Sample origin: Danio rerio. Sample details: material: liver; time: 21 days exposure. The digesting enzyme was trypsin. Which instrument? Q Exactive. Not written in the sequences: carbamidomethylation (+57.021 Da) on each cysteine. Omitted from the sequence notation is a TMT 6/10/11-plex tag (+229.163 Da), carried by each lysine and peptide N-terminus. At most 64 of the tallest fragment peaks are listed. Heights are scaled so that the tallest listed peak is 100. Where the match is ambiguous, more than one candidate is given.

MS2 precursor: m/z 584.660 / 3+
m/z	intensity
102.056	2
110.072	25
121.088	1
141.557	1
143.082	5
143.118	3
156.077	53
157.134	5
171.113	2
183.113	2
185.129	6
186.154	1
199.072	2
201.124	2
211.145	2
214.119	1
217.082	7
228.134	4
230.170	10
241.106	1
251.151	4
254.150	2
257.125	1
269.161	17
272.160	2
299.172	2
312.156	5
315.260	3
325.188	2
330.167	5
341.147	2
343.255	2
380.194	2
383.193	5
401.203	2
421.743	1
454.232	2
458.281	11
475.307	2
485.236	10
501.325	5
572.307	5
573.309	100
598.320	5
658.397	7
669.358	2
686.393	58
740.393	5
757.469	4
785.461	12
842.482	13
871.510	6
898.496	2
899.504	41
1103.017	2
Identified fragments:
y1	156.08
y2	269.16
y4	485.24
y5	598.32
y6	669.36
y7	740.39
b1	343.26
b2	458.28
b3	573.31
b4	686.39
b5	785.46
b6	842.48
b7	899.50
y2-H2O	251.15
y3-H2O	380.19
a1	315.26
a4	658.40
a5	757.47
a7	871.51
internal-AA	143.08
internal-GL-CO	143.12
internal-LA-CO	157.13
internal-GL	171.11
internal-LS-H2O	183.11
internal-LA	185.13
internal-SE-H2O	199.07
internal-LS	201.12
internal-VGG	214.12
internal-SE	217.08
internal-GGL	228.13
internal-ALS-H2O	254.15
internal-ALS	272.16
internal-GGLA	299.17
internal-LSE-H2O	312.16
internal-LSE	330.17
internal-ALSE	401.20
Imm-E	102.06
Imm-H	110.07
cleaved tag	230.17
Proposed peptide: IDDLVGGLAALSELH
P(correct): 0.99
Other candidates: -
Formula: C75[13C]4H131N18[15N]O25
Calculated mass: 1750.9668 Da
Share of listed intensity explained: 93%
Cleavages seen: 13 of 14
Termini: one end was not made by the enzyme